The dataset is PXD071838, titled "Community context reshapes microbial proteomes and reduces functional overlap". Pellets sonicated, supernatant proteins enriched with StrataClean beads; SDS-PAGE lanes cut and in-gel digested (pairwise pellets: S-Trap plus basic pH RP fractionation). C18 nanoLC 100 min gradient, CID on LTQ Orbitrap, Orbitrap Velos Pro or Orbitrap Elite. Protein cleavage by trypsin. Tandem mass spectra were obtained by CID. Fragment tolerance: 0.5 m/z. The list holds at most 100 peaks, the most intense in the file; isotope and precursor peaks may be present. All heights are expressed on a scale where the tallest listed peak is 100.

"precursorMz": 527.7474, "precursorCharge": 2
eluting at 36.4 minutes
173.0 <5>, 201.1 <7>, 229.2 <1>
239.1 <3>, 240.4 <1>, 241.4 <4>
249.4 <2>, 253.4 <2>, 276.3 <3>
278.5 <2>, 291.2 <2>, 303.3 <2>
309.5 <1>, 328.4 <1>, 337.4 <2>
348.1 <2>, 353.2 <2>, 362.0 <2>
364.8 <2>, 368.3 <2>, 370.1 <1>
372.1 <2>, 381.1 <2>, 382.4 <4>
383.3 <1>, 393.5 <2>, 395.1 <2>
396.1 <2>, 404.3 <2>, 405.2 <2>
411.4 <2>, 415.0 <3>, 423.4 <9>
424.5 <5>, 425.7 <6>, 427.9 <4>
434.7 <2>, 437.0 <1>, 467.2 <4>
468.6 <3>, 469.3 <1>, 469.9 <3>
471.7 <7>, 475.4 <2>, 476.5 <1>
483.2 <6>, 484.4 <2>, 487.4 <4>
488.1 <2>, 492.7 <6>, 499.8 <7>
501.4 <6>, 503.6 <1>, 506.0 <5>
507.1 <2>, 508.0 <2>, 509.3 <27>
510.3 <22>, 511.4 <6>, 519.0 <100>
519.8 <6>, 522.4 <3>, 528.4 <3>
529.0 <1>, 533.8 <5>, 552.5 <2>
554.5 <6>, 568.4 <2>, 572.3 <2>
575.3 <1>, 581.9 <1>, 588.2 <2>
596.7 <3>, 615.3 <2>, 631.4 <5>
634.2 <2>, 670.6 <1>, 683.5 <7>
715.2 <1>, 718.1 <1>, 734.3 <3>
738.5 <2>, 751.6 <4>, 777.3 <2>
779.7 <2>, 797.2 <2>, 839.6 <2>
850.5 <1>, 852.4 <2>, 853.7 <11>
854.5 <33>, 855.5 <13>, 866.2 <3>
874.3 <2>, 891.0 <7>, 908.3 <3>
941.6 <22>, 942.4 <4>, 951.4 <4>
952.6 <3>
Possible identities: {"LSGNEMFEK": 0.99}
Modifications: none
Elemental formula: C45H71N11O16S
Calculated mass: 1053.4801 Da
Error: +0.1 ppm
Explained intensity: 40%
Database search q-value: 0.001
Protein's organism: Butyrivibrio fibrisolvens
Precursor neutral mass: 1053.480 Da
Peak labels:
276.3 y2
423.4 y3
501.4 b5
519.0 p-18^2
554.5 y4
683.5 y5
854.5 y7
855.5 y7 iso1
941.6 y8
942.4 y8 iso1